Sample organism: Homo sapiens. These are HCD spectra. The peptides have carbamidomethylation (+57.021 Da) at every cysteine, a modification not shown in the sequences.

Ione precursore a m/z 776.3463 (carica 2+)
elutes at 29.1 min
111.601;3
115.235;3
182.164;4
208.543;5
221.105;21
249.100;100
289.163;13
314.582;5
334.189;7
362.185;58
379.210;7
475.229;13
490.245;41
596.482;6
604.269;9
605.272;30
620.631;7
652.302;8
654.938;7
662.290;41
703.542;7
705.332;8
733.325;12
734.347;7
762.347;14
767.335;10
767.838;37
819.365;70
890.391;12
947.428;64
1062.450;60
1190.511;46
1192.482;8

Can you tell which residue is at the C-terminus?
R (arginine).

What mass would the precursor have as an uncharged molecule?
It comes to 1550.678 Da, via (m/z − 1.00728) × 2.

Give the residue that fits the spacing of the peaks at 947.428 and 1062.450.
The distance between the peaks is 115.022, which fits the residue mass of aspartate (D), 115.027.

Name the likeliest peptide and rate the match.
#1 [Gln->pyro-Glu]-QHLQDGAGGTEGEGGR | 99%

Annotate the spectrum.
a2 221.105
b2 249.100
y3 289.163
a3 334.189
b3 362.185
int. HLQ 379.210
y5 475.229
b4 490.245
y6 604.269
b5 605.272
y14²⁺ 652.302
b6 662.290
a7 705.332
b7 733.325
y8 762.347
prec-H2O²⁺ 767.335
prec-NH3²⁺ 767.838
y9 819.365
y10 890.391
y11 947.428
y12 1062.450
y13 1190.511

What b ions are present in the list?
b2, b3, b4, b5, b6 and b7.

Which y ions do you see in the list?
y3, y5, y6, y8, y9, y10, y11, y12, y13 and y14.

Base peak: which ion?
The ion observed at m/z 249.100 is b2. It represents the first 2 residues (QH), charge 1+.